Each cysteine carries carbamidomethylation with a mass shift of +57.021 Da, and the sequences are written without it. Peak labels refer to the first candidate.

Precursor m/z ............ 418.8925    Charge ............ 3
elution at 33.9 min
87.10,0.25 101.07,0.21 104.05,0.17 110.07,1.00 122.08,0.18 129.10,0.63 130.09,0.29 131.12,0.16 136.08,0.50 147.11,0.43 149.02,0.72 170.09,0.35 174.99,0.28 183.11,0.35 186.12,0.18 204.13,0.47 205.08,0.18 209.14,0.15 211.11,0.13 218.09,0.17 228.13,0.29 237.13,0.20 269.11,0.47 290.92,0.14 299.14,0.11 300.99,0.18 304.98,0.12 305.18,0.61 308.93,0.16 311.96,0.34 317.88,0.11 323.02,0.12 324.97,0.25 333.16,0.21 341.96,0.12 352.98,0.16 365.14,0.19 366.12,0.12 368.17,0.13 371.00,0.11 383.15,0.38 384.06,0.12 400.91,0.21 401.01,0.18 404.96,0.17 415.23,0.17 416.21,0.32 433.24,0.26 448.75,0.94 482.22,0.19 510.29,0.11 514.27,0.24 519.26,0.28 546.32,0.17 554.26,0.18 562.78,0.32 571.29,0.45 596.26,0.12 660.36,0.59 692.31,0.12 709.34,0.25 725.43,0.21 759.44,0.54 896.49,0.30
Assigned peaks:
m/z 101.07: imm Q
m/z 104.05: imm M
m/z 110.07: imm H
m/z 129.10: y1-18
m/z 130.09: y1-17
m/z 147.11: y1
m/z 186.12: y2-18
m/z 204.13: y2
m/z 209.14: internal-HV-28
m/z 211.11: b2-17
m/z 228.13: b2
m/z 237.13: internal-HV
m/z 269.11: internal-MH
m/z 305.18: y3
m/z 368.17: internal-MHV
m/z 383.15: internal-NMH
m/z 415.23: y4-18
m/z 416.21: y4-17
m/z 433.24: y4
m/z 448.75: y8^2
m/z 482.22: internal-NMHV
m/z 514.27: y9^2
m/z 546.32: y5
m/z 562.78: y10-17^2
m/z 571.29: y10^2
m/z 660.36: y6
m/z 692.31: b6-17
m/z 709.34: b6
m/z 759.44: y7
m/z 896.49: y8
Match: LNMHVNIQTGK (confidence 99%)
Modified residues: none | Molecular formula: C53H91N17O16S | Calculated monoisotopic mass: 1253.6550 Da | Share of listed intensity explained: 60%

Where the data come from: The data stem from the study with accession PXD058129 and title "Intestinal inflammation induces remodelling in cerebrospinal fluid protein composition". The material is from Mus musculus. Mice with colitis induced by dextran sodium sulfate were compared with control mice to test how peripheral intestinal inflammation changes cerebrospinal fluid protein composition. Label-free proteomics was run on single-animal CSF samples. Sample details: material: cerebrospinal fluid; extract: ENRICH-iST bead enrichment. The digestion used trypsin. The experiment used Q Exactive as its mass spectrometer.